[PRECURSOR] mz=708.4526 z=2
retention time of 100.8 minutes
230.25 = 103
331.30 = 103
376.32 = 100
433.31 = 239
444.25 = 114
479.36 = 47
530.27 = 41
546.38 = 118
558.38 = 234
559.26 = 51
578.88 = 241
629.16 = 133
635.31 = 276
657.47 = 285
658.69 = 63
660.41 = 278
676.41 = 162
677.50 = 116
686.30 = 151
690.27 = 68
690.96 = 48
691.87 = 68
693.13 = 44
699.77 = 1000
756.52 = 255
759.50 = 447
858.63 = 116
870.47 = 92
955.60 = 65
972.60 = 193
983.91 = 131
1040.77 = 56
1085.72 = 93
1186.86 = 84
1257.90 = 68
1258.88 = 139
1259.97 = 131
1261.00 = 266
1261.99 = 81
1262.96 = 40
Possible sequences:
#1 [TMT6plex]-TLNVVNLGK[TMT6plex] (prob. 99%)
Mods: a TMT 6/10/11-plex tag on the N-terminus and a TMT 6/10/11-plex tag on K9; Calculated monoisotopic mass: 1414.8913 Da; Mass error: -0.5 ppm; Bonds covered: 8 of 8; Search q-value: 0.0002; Measured neutral mass: 1414.891 Da; Order not fixed by the main ion series: none
Identified fragments:
ion	m/z
precursor-H2O++	699.77
y5	759.50
b4	657.47
y4	660.41
b5	756.52
y2	433.31
b3	558.38
y7	972.60
y3	546.38
y6	858.63
b2	444.25
b1	331.30
y1	376.32
y8	1085.72
b6	870.47
b8	1040.77
b3 M+1	559.26
a3	530.27

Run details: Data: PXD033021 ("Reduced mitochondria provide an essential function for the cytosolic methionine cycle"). Sample: Paratrimastix pyriformis. Sample details: material: cells; tmt channels: differential centrifugation subcellular fractions (LOPIT). The peptides result from digestion with trypsin. Instrument and fragmentation method: Orbitrap Fusion, CID. Fragment m/z values are accurate only to about 0.5.